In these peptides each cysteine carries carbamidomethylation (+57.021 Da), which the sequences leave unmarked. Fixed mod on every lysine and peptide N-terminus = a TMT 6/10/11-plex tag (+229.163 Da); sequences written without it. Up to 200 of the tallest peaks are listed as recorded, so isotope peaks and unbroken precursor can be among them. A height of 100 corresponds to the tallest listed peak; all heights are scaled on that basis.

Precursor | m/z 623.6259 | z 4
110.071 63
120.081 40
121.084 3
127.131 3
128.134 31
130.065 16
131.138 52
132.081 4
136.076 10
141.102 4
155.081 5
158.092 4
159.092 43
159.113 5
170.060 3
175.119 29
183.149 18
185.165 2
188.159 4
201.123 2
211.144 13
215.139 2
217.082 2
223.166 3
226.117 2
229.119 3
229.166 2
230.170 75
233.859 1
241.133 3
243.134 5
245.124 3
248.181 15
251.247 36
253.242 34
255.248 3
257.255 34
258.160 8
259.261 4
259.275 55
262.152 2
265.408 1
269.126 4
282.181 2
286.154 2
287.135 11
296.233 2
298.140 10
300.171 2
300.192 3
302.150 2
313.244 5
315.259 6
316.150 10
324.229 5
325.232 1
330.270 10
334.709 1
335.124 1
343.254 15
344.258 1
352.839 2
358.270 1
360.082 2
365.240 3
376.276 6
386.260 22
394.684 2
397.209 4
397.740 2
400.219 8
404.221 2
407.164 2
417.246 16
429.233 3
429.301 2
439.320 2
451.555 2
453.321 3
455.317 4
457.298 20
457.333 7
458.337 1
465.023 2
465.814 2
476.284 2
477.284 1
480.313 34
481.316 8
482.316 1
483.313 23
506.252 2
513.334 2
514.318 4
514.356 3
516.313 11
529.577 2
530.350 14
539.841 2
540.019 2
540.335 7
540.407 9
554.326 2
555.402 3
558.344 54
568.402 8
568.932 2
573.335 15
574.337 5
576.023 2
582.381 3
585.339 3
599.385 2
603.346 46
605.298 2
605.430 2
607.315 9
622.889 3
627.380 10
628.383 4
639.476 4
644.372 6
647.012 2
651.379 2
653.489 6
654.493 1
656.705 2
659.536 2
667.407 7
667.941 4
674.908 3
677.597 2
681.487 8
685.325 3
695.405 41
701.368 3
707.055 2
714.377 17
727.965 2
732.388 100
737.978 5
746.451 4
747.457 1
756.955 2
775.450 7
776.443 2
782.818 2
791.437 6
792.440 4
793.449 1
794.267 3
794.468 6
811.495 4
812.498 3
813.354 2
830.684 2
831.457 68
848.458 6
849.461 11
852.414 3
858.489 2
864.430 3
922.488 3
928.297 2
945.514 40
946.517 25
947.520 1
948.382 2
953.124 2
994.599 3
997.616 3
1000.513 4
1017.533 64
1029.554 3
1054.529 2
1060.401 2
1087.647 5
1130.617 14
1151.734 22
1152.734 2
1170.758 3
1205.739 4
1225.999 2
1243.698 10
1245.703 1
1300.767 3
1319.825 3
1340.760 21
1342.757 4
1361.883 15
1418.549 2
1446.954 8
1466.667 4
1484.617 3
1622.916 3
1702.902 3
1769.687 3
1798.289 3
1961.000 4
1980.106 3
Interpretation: LNTHVKPLIWVESVIER [0.99]
Chemical formula: C110[13C]8H193N27[15N]2O29
Monoisotopic mass: 2490.4728 Da
Mass error: +0.7 ppm
Bond coverage: 15 of 16
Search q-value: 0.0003
Precursor neutral mass: 2490.474 Da
Stretches of unproven order: I15-E16
Identified fragments: 175.119 [y1] | 417.246 [y3] | 516.313 [y4] | 603.346 [y5] | 732.388 [y6] | 831.457 [y7] | 1017.533 [y8] | 1130.617 [y9] | 1243.698 [y10] | 1340.760 [y11] | 343.254 [b1] | 457.298 [b2] | 558.344 [b3] | 695.405 [b4] | 794.468 [b5] | 397.740 [b5^2+] | 1151.734 [b6] | 737.978 [b9^2+] | 158.092 [y1-NH3] | 286.154 [y2-H2O] | 287.135 [y2-NH3] | 400.219 [y3-NH3] | 585.339 [y5-H2O] | 714.377 [y6-H2O] | 1000.513 [y8-NH3] | 540.335 [b3-H2O] | 315.259 [a1] | 429.301 [a2] | 530.350 [a3] | 667.407 [a4] | 183.149 [PL-CO internal] | 201.123 [VE-CO internal] | 211.144 [PL internal] | 215.139 [IE-CO internal] | 217.082 [ES internal] | 229.119 [VE internal] | 243.134 [IE internal] | 282.181 [SVI-H2O internal] | 298.140 [VES-H2O internal] | 300.171 [IW internal] | 300.192 [SVI internal] | 316.150 [VES internal] | 324.229 [PLI internal] | 429.233 [ESVI internal] | 455.317 [KP internal] | 457.333 [VK internal] | 568.402 [KPL internal] | 681.487 [KPLI internal] | 110.071 [imm H] | 159.092 [imm W] | 230.170 [tag ion] | 127.131 [tag reporter] | 128.134 [tag reporter] | 131.138 [tag reporter] | 325.232 [PLI internal 13C] | 344.258 [b1 13C] | 458.337 [VK internal 13C] | 1152.734 [b6 13C]

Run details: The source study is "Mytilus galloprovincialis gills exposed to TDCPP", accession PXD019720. Sample origin: Mytilus galloprovincialis. Recorded for this sample: run type: fraction series; material: gills; mixed conditions: control, solvent control (acetone) and TDCPP 10 µg/L at 7 and 28 days; extract: high pH reversed-phase peptide fraction; fraction: fraction 8. The peptides come from proteins digested with trypsin. What were the spectra measured on? LTQ Orbitrap Elite.